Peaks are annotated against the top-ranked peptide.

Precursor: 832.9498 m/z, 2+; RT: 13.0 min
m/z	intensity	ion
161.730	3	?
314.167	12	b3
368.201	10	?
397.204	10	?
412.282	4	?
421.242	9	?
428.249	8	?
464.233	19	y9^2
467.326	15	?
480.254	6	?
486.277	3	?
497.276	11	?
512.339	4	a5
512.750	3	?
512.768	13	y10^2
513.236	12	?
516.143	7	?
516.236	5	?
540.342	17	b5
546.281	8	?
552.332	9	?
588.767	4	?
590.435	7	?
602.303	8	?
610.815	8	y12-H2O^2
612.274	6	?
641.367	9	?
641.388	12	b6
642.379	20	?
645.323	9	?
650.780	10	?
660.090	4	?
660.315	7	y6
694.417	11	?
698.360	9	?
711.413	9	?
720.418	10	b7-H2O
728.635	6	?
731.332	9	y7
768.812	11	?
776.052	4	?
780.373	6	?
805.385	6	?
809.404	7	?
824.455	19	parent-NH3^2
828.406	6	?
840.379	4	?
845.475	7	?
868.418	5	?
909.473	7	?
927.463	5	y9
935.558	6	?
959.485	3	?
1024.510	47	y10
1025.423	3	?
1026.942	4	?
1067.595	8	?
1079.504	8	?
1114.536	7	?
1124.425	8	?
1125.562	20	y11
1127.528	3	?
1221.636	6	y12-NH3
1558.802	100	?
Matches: {"ALELLTPPVADNANAR": 0.90}
Mods: none; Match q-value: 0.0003

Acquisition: The biological source of the sample is Mus musculus. Recorded for this sample: method: nanoLC-MS/MS, timsTOF Pro. Proteins were digested with trypsin.